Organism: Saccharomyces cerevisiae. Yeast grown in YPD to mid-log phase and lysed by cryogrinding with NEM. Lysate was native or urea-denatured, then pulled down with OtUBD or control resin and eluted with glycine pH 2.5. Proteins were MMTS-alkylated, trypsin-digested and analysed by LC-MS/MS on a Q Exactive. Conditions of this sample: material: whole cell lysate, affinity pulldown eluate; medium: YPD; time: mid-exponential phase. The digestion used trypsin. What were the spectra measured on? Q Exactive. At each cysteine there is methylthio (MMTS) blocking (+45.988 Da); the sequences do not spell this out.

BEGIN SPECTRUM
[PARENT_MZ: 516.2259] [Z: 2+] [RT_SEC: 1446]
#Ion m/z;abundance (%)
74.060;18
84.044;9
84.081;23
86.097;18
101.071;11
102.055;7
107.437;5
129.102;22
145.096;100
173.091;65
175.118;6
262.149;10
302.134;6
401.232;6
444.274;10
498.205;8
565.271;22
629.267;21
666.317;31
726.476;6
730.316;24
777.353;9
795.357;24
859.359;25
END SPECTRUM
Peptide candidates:
1. TAETGYM[Oxidation]SR | 99%
PTMs: oxidation on M7; Molecular formula: C41H66N12O17S; Theoretical neutral mass: 1030.4390 Da; Mass error: -1.7 ppm; Matched intensity: 75%; Backbone bonds with an ion: 5 of 8; Organism: Saccharomyces cerevisiae
Assigned peaks:
145.096  a(2)
173.091  b(2)
666.317  y(6)-CH4SO
859.359  y(7)
730.316  y(6)
795.357  y(7)-CH4SO
565.271  y(5)-CH4SO
629.267  y(5)
74.060  a(1)
262.149  y(2)
84.044  immonium E-H2O
102.055  immonium E
175.118  y(1)
302.134  b(3)